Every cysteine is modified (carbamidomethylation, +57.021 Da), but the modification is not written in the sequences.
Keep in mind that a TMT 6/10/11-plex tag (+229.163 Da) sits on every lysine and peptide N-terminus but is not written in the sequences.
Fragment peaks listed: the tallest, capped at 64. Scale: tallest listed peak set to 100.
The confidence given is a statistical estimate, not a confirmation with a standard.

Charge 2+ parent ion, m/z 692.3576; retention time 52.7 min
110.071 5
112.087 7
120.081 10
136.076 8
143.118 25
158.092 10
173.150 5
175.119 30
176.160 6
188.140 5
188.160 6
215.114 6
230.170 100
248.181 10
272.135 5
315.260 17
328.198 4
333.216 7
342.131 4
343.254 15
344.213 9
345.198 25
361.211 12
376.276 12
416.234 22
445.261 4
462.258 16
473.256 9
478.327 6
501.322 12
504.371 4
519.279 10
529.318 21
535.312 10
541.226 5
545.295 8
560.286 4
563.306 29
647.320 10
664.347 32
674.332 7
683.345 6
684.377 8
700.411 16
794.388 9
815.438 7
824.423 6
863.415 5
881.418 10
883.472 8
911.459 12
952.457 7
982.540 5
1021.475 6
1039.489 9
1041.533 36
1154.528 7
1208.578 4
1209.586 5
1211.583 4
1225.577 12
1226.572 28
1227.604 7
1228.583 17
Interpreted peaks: 112.087 = imm R-NH3 | 120.081 = imm F | 158.092 = y1-NH3 | 175.119 = y1 | 215.114 = y2-NH3 | 230.170 = cleaved tag | 328.198 = y3-NH3 | 344.213 = b1 | 445.261 = a2 | 473.256 = b2 | 560.286 = b3 | 647.320 = b4 | 683.345 = precursor-H2O++ | 794.388 = b5 | 824.423 = y8 | 863.415 = b6-H2O | 881.418 = b6 | 911.459 = y9 | 952.457 = b7 | 1021.475 = b8-H2O | 1039.489 = b8 | 1209.586 = b10
Match: NESSFSASLGR [near certain, 99%]
Modifications: only the fixed ones
Formula: C55[13C]4H95N16[15N]O21
Backbone bonds with an ion: 9 of 10
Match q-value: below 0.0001
Protein: Protein PRRC2B (PRRC2B, Q5JSZ5)
Location: 776-786
Taxon: Homo sapiens
Neutral mass: 1382.701 Da
Residues the ladder does not order: L9-G10

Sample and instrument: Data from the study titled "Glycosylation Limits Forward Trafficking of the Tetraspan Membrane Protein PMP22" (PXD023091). The sample was taken from Homo sapiens. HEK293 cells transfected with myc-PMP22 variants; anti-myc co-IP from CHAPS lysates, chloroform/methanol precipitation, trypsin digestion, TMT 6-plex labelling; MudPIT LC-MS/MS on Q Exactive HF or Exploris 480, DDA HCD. Proteolytic enzyme: trypsin. The experiment used HCD for fragmentation.